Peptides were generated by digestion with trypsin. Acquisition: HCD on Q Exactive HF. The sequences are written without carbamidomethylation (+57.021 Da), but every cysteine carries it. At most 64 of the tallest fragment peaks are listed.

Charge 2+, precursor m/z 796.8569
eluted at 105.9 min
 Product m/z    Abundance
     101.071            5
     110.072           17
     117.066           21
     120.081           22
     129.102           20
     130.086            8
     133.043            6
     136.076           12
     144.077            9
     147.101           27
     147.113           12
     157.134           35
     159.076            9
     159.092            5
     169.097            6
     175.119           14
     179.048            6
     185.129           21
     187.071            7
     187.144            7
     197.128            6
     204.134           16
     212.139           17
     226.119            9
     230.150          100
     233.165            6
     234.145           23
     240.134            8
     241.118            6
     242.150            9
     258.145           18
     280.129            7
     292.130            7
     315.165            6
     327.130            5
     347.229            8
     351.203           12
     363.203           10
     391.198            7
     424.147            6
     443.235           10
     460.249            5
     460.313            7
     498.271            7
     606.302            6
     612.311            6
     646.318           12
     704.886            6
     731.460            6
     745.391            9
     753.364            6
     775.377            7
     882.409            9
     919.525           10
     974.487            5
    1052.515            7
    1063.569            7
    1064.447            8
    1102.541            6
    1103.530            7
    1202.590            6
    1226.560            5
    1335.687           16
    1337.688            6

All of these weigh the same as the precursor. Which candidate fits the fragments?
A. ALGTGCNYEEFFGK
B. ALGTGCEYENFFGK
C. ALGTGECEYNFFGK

Which one? C, ALGTGECEYNFFGK. A count of matched b and y ions gives 6 for A, 7 for B and 9 for C.

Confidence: firm
Peak labels: 120.081 (imm. F), 129.102 (y1-18), 130.086 (y1-17), 133.043 (imm. C(cam)), 136.076 (imm. Y), 147.113 (y1), 157.134 (a2), 185.129 (b2), 204.134 (y2), 242.150 (b3), 351.203 (y3), 498.271 (y4), 612.311 (y5), 775.377 (y6), 1064.447 (y8)